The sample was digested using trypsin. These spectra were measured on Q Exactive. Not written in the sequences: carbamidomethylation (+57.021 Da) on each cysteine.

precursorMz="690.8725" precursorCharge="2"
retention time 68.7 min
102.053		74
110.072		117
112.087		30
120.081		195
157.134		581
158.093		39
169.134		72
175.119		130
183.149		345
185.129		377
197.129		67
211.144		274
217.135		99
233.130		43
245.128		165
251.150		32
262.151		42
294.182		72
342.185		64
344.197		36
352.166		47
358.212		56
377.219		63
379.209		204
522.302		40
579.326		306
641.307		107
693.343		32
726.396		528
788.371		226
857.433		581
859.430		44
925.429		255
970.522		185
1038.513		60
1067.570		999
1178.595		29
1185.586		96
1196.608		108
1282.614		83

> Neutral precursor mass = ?
First m/z − 1.00728, then × 2: 1379.730 Da.

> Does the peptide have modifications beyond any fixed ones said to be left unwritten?
Nope.

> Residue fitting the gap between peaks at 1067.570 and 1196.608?
The gap amounts to 129.038; the matching residue is glutamate (E) at residue mass 129.043.

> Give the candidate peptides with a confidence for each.
ALEPLMFGFISR 0.99

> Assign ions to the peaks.
1067.570 y9, 857.433 y7, 157.134 a2, 726.396 y6, 185.129 b2, 183.149 int PL-28, 579.326 y5, 211.144 int PL, 120.081 imm F, 970.522 y8, 245.128 y2-17, 175.119 y1, 1196.608 y10, 342.185 int PLM, 358.212 y3-17, 352.166 int FGF, 859.430 b8, 262.151 y2, 522.302 y4, 158.093 y1-17, 693.343 int PLMFGF, 112.087 imm R-17, 1178.595 y10-18

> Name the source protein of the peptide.
Sodium:dicarboxylate symporter (TPE_2010, S6A8V4, Treponema pedis), residues 300 to 311.

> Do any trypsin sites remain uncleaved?
Zero.